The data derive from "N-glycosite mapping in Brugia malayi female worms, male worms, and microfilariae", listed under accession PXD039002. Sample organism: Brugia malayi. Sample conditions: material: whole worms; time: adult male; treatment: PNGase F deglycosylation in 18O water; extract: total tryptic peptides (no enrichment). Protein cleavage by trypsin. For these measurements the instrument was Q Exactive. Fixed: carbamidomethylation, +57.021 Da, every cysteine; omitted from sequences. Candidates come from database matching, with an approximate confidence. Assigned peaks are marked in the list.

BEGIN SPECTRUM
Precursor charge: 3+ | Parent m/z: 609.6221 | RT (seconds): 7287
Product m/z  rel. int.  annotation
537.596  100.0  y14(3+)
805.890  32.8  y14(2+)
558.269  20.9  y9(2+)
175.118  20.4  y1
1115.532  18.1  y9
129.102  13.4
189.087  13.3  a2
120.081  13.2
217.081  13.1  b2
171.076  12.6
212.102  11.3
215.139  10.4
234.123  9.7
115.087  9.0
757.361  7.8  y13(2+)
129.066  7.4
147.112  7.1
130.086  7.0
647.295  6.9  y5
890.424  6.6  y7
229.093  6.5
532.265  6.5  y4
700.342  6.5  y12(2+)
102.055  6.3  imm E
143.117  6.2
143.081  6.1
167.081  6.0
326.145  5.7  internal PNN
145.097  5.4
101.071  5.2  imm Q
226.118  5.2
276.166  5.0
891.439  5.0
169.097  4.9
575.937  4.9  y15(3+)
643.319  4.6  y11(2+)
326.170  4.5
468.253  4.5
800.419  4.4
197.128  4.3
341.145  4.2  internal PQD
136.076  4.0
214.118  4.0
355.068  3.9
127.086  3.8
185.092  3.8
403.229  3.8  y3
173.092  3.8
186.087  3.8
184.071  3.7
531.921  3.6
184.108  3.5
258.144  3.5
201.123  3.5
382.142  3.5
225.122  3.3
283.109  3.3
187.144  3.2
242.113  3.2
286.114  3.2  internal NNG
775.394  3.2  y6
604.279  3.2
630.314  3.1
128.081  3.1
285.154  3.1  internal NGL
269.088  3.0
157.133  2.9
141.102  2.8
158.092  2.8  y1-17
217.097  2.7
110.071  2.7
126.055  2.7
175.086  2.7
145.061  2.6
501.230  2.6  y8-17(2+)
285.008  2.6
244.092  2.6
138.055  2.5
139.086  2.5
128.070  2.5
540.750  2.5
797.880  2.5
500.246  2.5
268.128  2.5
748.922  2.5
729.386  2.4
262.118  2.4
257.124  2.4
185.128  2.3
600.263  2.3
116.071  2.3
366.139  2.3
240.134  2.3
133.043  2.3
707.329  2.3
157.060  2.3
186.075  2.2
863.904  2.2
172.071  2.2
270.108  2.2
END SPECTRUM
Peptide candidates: {"TDPNNGLPQDKDELDR": 0.99}
Modified residues: none; Formula: C74H119N23O31; Theoretical neutral mass: 1825.8442 Da; Intensity explained: 48%; Source protein: Calcium-transporting ATPase (Bma-mca-3, A0A0J9XRD9); Position in protein: 28-43; Neutral mass: 1825.844 Da